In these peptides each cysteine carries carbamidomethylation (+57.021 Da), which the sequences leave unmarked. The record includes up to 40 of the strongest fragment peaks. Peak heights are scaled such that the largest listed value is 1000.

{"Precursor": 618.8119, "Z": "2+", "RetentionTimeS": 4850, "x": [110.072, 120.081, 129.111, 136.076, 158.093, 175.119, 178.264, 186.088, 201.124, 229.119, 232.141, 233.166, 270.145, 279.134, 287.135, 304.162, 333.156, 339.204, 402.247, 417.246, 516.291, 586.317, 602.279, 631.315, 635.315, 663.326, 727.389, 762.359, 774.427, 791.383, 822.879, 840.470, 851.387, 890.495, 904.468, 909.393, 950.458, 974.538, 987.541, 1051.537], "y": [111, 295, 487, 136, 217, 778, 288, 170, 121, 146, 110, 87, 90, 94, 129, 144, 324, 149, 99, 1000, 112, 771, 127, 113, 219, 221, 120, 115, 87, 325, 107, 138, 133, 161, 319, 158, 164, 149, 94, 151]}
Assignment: NAFLQNM(ox)GIGR (confidence 98%)
Modifications: oxidation on M7 | Monoisotopic mass: 1235.6081 Da | Precursor mass error: +0.9 ppm | Bonds covered: 7 of 10 | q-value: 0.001 | Source protein: L-seryl-tRNA(Ser) selenium transferase protein (selA, Q2K0Y3) | Protein's organism: Rhizobium etli | Observed mass: 1235.609 Da | Order not fixed by the main ion series: N1-A2, N6-M7, G8-I9
Matched peaks: y1 (175.119); y7 (791.383); b3 (333.156); y8 (904.468); imm F (120.081); y6 (663.326); a2 (158.093); b2 (186.088); y9 (1051.537); y8-CH4SO (840.470); y7-CH4SO (727.389); y2 (232.141); y4 (402.247); y9-CH4SO (987.541)

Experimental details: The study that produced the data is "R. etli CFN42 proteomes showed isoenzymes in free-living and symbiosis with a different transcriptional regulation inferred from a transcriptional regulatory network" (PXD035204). The sample comes from Rhizobium etli CFN 42. Sample details: strain: CFN42; material: free-living cells; setting: free-living culture; time: 6 h growth; medium: minimal medium with ammonium chloride and succinate. Peptides were generated by digestion with trypsin. Acquisition details: instrument LTQ, fragmentation HCD.